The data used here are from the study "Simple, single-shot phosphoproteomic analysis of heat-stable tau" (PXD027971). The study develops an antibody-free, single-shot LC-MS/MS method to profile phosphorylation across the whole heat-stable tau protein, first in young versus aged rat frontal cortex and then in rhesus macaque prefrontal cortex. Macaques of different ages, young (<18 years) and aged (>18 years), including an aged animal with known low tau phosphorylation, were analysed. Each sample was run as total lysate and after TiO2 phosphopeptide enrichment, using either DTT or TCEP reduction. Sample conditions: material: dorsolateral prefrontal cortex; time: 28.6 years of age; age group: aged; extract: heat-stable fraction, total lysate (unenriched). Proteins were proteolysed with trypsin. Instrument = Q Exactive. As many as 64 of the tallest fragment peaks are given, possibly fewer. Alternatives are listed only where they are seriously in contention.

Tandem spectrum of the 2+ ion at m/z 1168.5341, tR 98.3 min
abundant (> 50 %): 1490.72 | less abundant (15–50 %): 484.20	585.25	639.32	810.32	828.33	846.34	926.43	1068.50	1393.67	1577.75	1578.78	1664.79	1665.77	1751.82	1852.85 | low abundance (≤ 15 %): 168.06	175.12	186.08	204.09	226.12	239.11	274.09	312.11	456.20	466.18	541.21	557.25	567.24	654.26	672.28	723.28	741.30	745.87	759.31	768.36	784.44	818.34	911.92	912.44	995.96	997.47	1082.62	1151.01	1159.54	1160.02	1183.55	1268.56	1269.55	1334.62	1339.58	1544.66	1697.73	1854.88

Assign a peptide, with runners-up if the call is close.
  TAACHTSSSPPIDAASAEPYGFR [almost certain, 99%]

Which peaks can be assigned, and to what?
175.12 y1 | 226.12 b3-H2O | 239.11 internal-HT | 312.11 internal-ACH | 456.20 a5 | 466.18 b5-H2O | 484.20 b5 | 557.25 a6 | 567.24 b6-H2O | 585.25 b6 | 639.32 y5 | 654.26 b7-H2O | 672.28 b7 | 741.30 b8-H2O | 745.87 y14²⁺ | 759.31 b8 | 768.36 y6 | 818.34 a9 | 828.33 b9-H2O | 846.34 b9 | 926.43 y8 | 997.47 y9 | 1068.50 y10 | 1159.54 parent-H2O²⁺ | 1160.02 parent-NH3²⁺ | 1183.55 y11 | 1268.56 b13 | 1339.58 b14 | 1393.67 y13 | 1490.72 y14 | 1577.75 y15 | 1664.79 y16 | 1697.73 b18 | 1751.82 y17 | 1852.85 y18